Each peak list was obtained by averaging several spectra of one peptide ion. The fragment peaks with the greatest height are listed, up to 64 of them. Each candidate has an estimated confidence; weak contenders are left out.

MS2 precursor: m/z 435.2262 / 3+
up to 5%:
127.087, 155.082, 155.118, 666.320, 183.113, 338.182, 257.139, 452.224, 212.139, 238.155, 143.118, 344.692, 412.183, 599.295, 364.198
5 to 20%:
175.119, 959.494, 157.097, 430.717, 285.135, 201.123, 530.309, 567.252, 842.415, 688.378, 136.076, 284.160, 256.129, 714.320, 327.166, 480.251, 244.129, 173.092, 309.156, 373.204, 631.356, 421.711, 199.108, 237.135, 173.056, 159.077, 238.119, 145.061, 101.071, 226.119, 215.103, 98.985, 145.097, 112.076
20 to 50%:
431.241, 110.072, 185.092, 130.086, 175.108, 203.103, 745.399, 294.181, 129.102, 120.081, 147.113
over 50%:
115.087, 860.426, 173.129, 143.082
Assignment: AATTVN(+0.98)GGTVHFK
Probability correct: 0.99
PTMs: deamidation on N6; Chemical formula: C57H90N16O19; Intensity explained: 84%; Backbone bonds with an ion: 11 of 12; Taxon: Escherichia coli; Residues the ladder does not order: none
Assignments: {"115.087": "a(2)", "860.426": "y(8)", "173.129": "TV-CO internal", "143.082": "b(2)", "431.241": "y(3)", "110.072": "immonium H", "185.092": "TT-H2O internal", "130.086": "y(1)-NH3", "175.108": "TT-CO internal", "203.103": "TT internal", "745.399": "y(7)", "294.181": "y(2)", "129.102": "y(1)-H2O", "120.081": "immonium F", "147.113": "y(1)", "959.494": "y(9)", "430.717": "y(8)^2", "285.135": "HF internal", "201.123": "TV internal", "530.309": "y(4)", "842.415": "y(8)-H2O", "688.378": "y(6)", "327.166": "b(4)-H2O", "480.251": "y(9)^2", "244.129": "b(3)", "173.092": "AT internal", "373.204": "y(7)^2", "631.356": "y(5)", "421.711": "y(8)-H2O^2", "237.135": "VH internal", "173.056": "N(+0.98)G internal", "159.077": "GT internal", "145.061": "N(+0.98)G-CO internal", "226.119": "b(3)-H2O", "215.103": "VN(+0.98) internal", "145.097": "AT-CO internal", "155.082": "AT-H2O internal", "183.113": "TV-H2O internal", "338.182": "TVH internal", "257.139": "HF-CO internal", "344.692": "y(6)^2", "364.198": "y(7)-H2O^2"}

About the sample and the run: Sampled organism(s): Escherichia coli. Peptides were fragmented with HCD.